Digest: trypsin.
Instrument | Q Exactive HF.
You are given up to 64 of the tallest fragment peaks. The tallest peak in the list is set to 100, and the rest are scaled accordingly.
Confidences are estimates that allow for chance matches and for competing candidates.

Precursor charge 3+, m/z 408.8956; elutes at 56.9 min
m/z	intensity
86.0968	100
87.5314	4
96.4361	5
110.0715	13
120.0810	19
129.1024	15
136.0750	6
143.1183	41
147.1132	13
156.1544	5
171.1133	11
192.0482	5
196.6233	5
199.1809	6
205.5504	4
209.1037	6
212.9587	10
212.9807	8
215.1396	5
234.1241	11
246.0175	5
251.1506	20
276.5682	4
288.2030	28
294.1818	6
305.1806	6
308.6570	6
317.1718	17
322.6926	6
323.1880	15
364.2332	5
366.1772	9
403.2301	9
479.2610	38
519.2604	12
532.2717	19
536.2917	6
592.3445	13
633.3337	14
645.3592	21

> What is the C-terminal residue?
Lysine, symbol K.

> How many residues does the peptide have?
It contains 10 residues.

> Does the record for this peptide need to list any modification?
No, none to report.

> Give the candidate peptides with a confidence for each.
IHLDLPQNFK
Reliability: very high, 99%

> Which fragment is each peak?
86.0968 imm L/I, 110.0715 imm H, 120.0810 imm F, 129.1024 y1-H2O+, 147.1132 y1+, 251.1506 b2+, 294.1818 y2+, 308.6570 y5-NH3++, 317.1718 y5++, 364.2332 b3+, 366.1772 int. HLD, 479.2610 b4+, 519.2604 y4-NH3+, 592.3445 b5+, 633.3337 y5+

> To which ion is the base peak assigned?
mz=86.0968; ion=imm L/I; description=the immonium ion of leucine or isoleucine

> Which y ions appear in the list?
y1, y2 and y5.

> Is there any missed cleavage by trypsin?
Missed cleavages: none.